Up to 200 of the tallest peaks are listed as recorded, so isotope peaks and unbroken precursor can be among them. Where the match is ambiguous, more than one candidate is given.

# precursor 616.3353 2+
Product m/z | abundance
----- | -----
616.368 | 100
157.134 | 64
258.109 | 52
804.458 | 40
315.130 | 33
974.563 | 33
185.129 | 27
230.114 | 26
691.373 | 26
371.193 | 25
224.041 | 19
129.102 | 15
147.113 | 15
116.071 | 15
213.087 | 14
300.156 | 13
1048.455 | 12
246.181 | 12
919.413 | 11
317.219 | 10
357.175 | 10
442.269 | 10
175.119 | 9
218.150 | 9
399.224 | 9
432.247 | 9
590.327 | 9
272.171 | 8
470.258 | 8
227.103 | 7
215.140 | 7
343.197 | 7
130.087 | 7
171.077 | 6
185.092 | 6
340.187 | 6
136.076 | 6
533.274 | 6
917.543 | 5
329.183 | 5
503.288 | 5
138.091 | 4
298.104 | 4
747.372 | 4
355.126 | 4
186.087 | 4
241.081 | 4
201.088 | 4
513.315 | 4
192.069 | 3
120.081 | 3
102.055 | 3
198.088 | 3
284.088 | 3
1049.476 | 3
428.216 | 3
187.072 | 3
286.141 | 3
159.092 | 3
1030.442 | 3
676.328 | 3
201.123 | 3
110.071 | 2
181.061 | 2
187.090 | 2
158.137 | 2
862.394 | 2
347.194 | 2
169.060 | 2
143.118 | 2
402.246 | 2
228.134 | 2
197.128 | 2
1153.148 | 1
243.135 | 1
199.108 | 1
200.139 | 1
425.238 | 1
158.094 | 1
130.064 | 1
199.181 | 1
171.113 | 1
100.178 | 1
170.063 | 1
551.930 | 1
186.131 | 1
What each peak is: 258.109 b2, 804.458 y8, 315.130 b3, 974.563 y10, 230.114 a2, 691.373 y7, 175.119 y1, 590.327 y6, 917.543 y9, 329.183 internal TGAV, 298.104 b3-NH3, 241.081 b2-NH3, 428.216 b4, 402.246 y4, 228.134 internal GAV, 158.094 y1-NH3
Suggested sequence: NE[Methyl]GILTSTGAVR, fairly high
Elemental formula: C51H90N16O19 | Share of listed intensity explained: 31% | Residues whose order the peaks leave open: N1-E2, S7-T8, G9-V11

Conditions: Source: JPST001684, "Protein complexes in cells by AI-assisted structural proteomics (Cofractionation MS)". Biological source: Bacillus subtilis subsp. subtilis str. 168. Sample conditions: strain: 168. Cleavage enzyme: trypsin. For these measurements the instrument was Q Exactive.